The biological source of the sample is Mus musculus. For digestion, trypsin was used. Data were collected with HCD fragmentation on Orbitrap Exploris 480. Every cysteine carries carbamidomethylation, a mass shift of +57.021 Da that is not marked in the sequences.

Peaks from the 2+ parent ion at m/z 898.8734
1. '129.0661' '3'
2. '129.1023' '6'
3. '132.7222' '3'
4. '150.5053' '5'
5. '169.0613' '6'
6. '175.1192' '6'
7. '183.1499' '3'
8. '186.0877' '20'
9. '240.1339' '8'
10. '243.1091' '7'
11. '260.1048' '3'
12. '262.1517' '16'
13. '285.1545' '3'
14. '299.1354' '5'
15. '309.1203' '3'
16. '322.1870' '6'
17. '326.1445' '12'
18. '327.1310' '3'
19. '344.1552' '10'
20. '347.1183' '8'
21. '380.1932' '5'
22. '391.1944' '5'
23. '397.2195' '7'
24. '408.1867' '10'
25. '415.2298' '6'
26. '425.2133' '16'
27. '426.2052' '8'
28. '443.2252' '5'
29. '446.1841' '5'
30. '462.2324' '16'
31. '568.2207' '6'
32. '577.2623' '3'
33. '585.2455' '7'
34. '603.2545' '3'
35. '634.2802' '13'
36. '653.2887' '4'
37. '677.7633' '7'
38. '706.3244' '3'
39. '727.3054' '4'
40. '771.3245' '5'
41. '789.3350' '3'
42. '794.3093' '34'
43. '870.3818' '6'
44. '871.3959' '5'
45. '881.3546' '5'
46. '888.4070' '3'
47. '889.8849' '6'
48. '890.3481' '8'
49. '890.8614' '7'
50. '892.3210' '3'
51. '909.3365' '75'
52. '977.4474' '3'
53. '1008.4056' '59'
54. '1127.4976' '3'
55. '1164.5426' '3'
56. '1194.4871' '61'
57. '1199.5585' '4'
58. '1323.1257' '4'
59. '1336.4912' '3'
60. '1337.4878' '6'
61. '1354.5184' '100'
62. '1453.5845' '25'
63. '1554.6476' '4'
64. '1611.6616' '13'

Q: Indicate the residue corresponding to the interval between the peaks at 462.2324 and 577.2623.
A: A residue mass of 115.0269, that of aspartate (D), matches the observed gap of 115.0299.

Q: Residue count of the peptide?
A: The peptide is 16 residues long.

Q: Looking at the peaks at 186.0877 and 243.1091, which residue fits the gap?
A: Here the gap is 57.0214, a match for glycine (G) with its residue mass of 57.0215.

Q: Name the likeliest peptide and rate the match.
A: GQGTVCWVDCGDAESR
Estimated confidence: confident

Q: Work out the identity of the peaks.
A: b2-NH3 (169.06); y1 (175.12); b2 (186.09); b3 (243.11); internal-VC (260.10); y2 (262.15); b4-H2O (326.14); b4-NH3 (327.13); b4 (344.16); internal-CW (347.12); y3 (391.19); a5 (415.23); b5-H2O (425.21); b5 (443.23); internal-VCW (446.18); y4 (462.23); y5 (577.26); b6-H2O (585.25); b6 (603.25); y6 (634.28); y11++ (677.76); b7-H2O (771.32); b7 (789.34); y7 (794.31); b8 (888.41); y8-NH3 (892.32); y8 (909.34); y9 (1008.41); y10 (1194.49); y11-NH3 (1337.49); y11 (1354.52); y12 (1453.58); y13 (1554.65); y14 (1611.66)